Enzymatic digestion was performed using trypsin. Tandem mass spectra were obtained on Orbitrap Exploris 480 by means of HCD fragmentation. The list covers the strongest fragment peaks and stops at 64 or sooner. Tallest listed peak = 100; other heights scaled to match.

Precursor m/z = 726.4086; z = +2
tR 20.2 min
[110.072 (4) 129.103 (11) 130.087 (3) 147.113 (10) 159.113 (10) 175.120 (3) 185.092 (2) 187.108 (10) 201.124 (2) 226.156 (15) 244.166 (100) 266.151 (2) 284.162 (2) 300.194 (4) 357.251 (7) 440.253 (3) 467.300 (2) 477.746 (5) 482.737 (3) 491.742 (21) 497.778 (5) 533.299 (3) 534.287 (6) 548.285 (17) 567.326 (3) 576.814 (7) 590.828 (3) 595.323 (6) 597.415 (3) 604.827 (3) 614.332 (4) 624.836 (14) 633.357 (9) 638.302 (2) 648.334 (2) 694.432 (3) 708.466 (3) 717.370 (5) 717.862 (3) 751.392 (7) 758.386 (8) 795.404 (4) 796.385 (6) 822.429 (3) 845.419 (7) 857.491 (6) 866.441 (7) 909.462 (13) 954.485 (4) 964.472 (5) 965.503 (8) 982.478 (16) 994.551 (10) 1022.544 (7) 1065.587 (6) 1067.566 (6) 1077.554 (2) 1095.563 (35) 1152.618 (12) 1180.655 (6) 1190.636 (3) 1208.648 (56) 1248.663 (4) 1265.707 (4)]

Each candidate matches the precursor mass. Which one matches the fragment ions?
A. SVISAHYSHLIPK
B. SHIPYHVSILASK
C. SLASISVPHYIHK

Answer: A (SVISAHYSHLIPK). The matched b and y ions number 24 for A, 1 for B and 4 for C.

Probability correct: 99%
Ions assigned: y2+ 244.166, b11+ 1208.648, b10+ 1095.563, b9++ 491.742, b10++ 548.285, b9+ 982.478, y2-H2O+ 226.156, y10+ 1152.618, y1-H2O+ 129.103, a2+ 159.113, y1+ 147.113, b2+ 187.108, y8+ 994.551, y11++ 633.357, b7+ 758.386, b8+ 845.419, y3+ 357.251, y10++ 576.814, b6+ 595.323, a11+ 1180.655, a10+ 1067.566, y7+ 857.491, y9+ 1065.587, b9-H2O+ 964.472, y8++ 497.778, imm H 110.072, y11+ 1265.707, b3+ 300.194, a9+ 954.485, y6+ 694.432, b11-H2O+ 1190.636, a6+ 567.326, y1-NH3+ 130.087, b11++ 604.827, b9-H2O++ 482.737, y9++ 533.299, b5-H2O+ 440.253, b10-H2O+ 1077.554, int. IS 201.124
Another precursor seems to contribute: TTPSVVAFTDKER/2 at m/z 725.88, with y1+ 175.120, y5+ 648.334, y6+ 795.404, y7+ 866.441, y8+ 965.503, y11+ 1248.663